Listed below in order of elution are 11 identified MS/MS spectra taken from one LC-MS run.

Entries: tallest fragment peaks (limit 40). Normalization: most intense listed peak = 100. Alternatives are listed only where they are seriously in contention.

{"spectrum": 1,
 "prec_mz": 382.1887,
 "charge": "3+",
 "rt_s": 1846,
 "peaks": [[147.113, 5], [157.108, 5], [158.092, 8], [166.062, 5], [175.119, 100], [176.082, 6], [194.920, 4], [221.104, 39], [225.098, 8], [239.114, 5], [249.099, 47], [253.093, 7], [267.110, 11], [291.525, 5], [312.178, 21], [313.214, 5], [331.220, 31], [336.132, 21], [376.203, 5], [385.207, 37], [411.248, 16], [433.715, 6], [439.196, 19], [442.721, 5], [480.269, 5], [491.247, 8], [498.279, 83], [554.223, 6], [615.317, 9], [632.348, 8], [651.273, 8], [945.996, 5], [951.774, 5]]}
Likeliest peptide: YPDHSVDRR
Match confidence: almost certain
Chemical formula: C48H73N17O16
Calculated monoisotopic mass: 1143.5421 Da
Intensity explained: 45%
Residues whose order the peaks leave open: S5-D7
Peaks accounted for:
175.119  y1
331.220  y2
632.348  y5
385.207  y6++
442.721  y7++
491.247  y8++
157.108  y1-H2O
158.092  y1-NH3
615.317  y5-NH3
376.203  y6-H2O++
433.715  y7-H2O++
439.196  internal-DHSV
651.273  internal-PDHSVD

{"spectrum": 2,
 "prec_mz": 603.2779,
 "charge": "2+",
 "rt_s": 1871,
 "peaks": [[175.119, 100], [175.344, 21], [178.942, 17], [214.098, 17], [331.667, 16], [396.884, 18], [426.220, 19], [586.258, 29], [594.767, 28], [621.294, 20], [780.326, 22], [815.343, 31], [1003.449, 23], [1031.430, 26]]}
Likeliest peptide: FSREEMHNR
Match confidence: highly likely
Chemical formula: C49H76N18O16S
Calculated monoisotopic mass: 1204.5407 Da
Intensity explained: 59%
Residues whose order the peaks leave open: F1-R3, E4-M6, H7-N8
Peaks accounted for:
175.119  y1
426.220  y3
815.343  y6
780.326  b6
1031.430  b8
594.767  precursor-NH3++

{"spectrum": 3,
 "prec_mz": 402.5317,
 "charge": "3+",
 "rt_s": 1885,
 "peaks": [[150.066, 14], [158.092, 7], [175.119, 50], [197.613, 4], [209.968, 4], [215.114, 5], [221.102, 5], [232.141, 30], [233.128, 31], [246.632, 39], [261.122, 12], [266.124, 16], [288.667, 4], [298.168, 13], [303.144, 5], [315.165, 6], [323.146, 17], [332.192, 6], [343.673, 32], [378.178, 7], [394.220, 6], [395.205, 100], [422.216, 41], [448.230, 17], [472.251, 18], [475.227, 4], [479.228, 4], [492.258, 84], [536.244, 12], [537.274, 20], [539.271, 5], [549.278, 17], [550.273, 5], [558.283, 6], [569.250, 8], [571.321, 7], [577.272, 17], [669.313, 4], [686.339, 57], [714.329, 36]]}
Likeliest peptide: GAYREHPYGR
Match confidence: almost certain
Chemical formula: C53H76N18O15
Calculated monoisotopic mass: 1204.5738 Da
Intensity explained: 68%
Residues whose order the peaks leave open: G1-A2, Y3-R4
Peaks accounted for:
175.119  y1
232.141  y2
395.205  y3
492.258  y4
246.632  y4++
315.165  y5++
539.271  y8++
448.230  b4
577.272  b5
714.329  b6
158.092  y1-NH3
215.114  y2-NH3
378.178  y3-NH3
475.227  y4-NH3
549.278  a5
686.339  a6
233.128  internal-PY-CO
261.122  internal-PY

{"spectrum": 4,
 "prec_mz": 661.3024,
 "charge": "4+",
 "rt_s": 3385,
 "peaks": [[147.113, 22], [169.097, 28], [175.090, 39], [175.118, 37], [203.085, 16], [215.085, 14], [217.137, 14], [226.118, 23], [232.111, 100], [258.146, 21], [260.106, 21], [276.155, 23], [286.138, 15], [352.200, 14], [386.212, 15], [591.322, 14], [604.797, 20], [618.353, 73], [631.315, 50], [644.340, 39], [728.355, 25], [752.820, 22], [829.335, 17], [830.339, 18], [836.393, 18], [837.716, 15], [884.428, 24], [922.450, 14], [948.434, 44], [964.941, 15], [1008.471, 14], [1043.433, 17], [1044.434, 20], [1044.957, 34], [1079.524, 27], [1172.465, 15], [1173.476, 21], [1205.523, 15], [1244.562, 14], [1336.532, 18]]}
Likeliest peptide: MATLHC(+57.02)QESEGHPRPHYSWYR
Match confidence: highly likely
Chemical formula: C115H164N36O33S2
Calculated monoisotopic mass: 2641.1703 Da
Intensity explained: 27%
Residues whose order the peaks leave open: T3-H5, Q7-E8, S9-E10, G11-H12, P13-R14, P15-Y20
Peaks accounted for:
175.118  y1
1008.471  y7
631.315  y9++
728.355  y11++
836.393  y13++
964.941  y15++
1044.957  y16++
837.716  y20+++
203.085  b2
175.090  a2
352.200  internal-TLH

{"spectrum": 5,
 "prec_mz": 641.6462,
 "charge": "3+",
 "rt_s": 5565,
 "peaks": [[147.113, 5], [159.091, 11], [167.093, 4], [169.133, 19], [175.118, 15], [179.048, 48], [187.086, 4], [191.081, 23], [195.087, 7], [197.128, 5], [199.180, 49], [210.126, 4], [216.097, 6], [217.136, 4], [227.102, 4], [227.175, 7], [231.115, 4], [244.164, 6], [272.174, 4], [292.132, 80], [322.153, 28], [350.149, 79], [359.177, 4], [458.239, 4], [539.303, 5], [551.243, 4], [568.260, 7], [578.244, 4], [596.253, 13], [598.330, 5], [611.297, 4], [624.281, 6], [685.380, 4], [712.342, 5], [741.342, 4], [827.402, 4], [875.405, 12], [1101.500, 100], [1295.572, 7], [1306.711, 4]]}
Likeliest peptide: ILTNWGHPEYTC(+57.02)IYR
Match confidence: almost certain
Chemical formula: C88H127N23O24S
Calculated monoisotopic mass: 1921.9145 Da
Intensity explained: 35%
Residues whose order the peaks leave open: T3-N4, G6-H7, P8-E9, C12-Y14
Peaks accounted for:
175.118  y1
611.297  y4
712.342  y5
875.405  y6
1101.500  y8
1295.572  y10
741.342  y11++
227.175  b2
199.180  a2
159.091  immonium W

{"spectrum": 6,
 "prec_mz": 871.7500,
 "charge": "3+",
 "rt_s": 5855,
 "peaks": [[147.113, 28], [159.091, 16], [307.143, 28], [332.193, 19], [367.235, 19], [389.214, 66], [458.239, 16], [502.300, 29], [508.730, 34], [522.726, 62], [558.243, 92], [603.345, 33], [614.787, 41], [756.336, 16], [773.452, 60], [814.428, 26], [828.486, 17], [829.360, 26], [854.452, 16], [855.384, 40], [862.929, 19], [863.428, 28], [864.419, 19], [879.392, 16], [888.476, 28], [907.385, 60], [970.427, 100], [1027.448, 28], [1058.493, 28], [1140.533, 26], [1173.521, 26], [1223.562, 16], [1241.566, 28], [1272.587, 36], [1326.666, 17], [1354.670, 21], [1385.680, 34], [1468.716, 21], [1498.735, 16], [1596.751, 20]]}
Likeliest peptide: RC(+57.02)EAFGWHAIIVDGHSVEELC(+57.02)K
Match confidence: highly likely
Chemical formula: C114H173N33O34S2
Calculated monoisotopic mass: 2612.2264 Da
Intensity explained: 40%
Residues whose order the peaks leave open: R1-W7, G14-H15, S16-L20
Peaks accounted for:
147.113  y1
307.143  y2
864.419  y7
1058.493  y9
1173.521  y10
1272.587  y11
1385.680  y12
907.385  b7
522.726  b8++
558.243  b9++
614.787  b10++
1140.533  y20-NH3++
879.392  a7
159.091  immonium W

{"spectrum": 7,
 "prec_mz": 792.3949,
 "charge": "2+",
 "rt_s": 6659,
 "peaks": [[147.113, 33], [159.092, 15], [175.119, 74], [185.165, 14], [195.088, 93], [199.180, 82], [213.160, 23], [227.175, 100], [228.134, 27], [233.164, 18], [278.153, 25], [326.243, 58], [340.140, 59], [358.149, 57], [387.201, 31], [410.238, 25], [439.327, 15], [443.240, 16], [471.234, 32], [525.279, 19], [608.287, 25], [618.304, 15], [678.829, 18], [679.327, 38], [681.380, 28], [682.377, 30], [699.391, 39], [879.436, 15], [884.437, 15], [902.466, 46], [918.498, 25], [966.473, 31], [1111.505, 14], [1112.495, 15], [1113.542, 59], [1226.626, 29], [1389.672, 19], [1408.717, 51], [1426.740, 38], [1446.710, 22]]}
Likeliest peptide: HGYIFSSLAGC(+57.02)LMK
Match confidence: highly likely
Chemical formula: C71H110N18O19S2
Calculated monoisotopic mass: 1582.7636 Da
Intensity explained: 40%
Residues whose order the peaks leave open: S7-L8, G10-L12
Peaks accounted for:
147.113  y1
278.153  y2
608.287  y5
679.327  y6
879.436  y8
966.473  y9
1113.542  y10
1226.626  y11
1446.710  y13
195.088  b2
358.149  b3
471.234  b4
618.304  b5
340.140  b3-H2O
443.240  a4

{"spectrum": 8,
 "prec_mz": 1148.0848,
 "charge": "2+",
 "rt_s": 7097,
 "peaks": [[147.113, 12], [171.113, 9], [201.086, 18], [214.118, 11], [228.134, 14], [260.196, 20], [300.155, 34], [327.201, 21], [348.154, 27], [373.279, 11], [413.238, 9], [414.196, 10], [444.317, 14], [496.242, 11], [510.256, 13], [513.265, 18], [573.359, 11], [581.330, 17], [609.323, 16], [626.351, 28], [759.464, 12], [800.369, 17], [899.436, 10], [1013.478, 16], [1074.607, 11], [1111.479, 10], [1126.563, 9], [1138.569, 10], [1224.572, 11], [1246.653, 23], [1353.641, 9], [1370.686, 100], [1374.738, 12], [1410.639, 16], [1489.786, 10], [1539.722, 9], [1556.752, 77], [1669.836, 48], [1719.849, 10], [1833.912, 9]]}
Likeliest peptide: LGEINVIGEPFLNVNC(+57.02)EHIK
Match confidence: highly likely
Chemical formula: C102H163N27O31S
Calculated monoisotopic mass: 2294.1729 Da
Intensity explained: 64%
Residues whose order the peaks leave open: L1-G2, N5-V6, G8-E9, P10-F11, N15-H18
Peaks accounted for:
147.113  y1
260.196  y2
800.369  y6
899.436  y7
1013.478  y8
1126.563  y9
1370.686  y11
1556.752  y13
1669.836  y14
171.113  b2
300.155  b3
413.238  b4
626.351  b6
1539.722  y13-NH3
510.256  b5-NH3
609.323  b6-NH3
214.118  internal-NV
228.134  internal-IN
327.201  internal-INV
414.196  internal-GEIN

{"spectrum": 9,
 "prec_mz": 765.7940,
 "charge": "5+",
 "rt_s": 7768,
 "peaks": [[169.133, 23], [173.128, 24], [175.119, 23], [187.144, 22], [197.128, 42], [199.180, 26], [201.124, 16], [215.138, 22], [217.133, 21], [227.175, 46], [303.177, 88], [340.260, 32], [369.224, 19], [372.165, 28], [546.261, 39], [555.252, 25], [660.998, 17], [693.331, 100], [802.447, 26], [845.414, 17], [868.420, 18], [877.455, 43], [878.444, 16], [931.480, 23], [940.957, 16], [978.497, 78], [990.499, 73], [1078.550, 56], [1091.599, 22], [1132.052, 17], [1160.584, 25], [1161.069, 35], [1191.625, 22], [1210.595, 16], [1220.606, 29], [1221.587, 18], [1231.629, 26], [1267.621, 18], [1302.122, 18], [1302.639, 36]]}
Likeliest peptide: YAHLSARPADEIAVDRDVPWGVDSLITLAFQDQR
Match confidence: highly likely
Chemical formula: C170H262N48O53
Calculated monoisotopic mass: 3823.9282 Da
Intensity explained: 69%
Residues whose order the peaks leave open: Y1-H3, L4-D17, P19-W20, V22-D23, S24-I26, L28-A29, Q31-D32
Peaks accounted for:
175.119  y1
303.177  y2
546.261  y4
693.331  y5
877.455  y7
978.497  y8
372.165  b3
940.957  b17++
990.499  b18++
1132.052  b20++
1160.584  b21++
1267.621  b23++
845.414  b23+++
1302.122  b24-H2O++
1302.639  b24-NH3++
169.133  internal-VP-CO
173.128  internal-LS-CO
187.144  internal-IT-CO
197.128  internal-VP
199.180  internal-LI-CO
201.124  internal-LS
215.138  internal-IT
227.175  internal-LI
555.252  internal-PWGVD

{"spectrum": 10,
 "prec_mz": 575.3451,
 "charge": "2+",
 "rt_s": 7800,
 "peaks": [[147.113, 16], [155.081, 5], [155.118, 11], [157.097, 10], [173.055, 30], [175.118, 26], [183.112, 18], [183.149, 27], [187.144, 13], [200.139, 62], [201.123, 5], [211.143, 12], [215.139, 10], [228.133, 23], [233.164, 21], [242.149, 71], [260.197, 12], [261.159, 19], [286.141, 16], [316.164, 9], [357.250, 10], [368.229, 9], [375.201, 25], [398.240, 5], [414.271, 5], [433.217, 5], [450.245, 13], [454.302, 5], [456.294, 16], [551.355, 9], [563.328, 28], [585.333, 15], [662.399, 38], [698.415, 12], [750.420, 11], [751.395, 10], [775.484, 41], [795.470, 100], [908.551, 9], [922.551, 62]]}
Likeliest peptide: NLFLVIFQR
Match confidence: almost certain
Chemical formula: C56H88N14O12
Calculated monoisotopic mass: 1148.6706 Da
Intensity explained: 38%
Residues whose order the peaks leave open: N1-L2, F7-Q8
Peaks accounted for:
175.118  y1
450.245  y3
563.328  y4
662.399  y5
775.484  y6
922.551  y7
228.133  b2
375.201  b3
433.217  y3-NH3
200.139  a2

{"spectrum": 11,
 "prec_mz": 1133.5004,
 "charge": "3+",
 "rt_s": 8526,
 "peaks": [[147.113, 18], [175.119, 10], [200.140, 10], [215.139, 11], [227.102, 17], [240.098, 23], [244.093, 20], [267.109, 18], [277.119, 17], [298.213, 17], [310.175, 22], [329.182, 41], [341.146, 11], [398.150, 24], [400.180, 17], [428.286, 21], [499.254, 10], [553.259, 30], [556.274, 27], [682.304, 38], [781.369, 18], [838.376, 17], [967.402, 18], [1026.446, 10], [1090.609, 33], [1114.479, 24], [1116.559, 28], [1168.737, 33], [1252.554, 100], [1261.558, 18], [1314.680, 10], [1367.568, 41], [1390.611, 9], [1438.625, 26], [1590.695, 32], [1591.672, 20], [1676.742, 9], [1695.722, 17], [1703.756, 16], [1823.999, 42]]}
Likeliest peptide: EHMPTLEEFFEEAIEQADPENMVENEYK
Match confidence: almost certain
Chemical formula: C148H216N34O54S2
Calculated monoisotopic mass: 3397.4643 Da
Intensity explained: 62%
Residues whose order the peaks leave open: E1-H2, P4-E7, E12-A13, E15-Q16, P19-E20, N21-M22, N25-E26
Peaks accounted for:
147.113  y1
310.175  y2
553.259  y4
682.304  y5
781.369  y6
1026.446  y8
1252.554  y10
1367.568  y11
1438.625  y12
1695.722  y14
267.109  b2
398.150  b3
838.376  b7
967.402  b8
1114.479  b9
1261.558  b10
1390.611  b11
1590.695  b13
1703.756  b14
215.139  internal-TL
227.102  internal-PE
244.093  internal-EN
277.119  internal-EF
341.146  internal-PEN

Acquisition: Taxon: Homo sapiens. Sample details: material: primary meningeal cells; extract: tryptic digest, total proteome. Proteolysis: trypsin. Recorded on Q Exactive HF.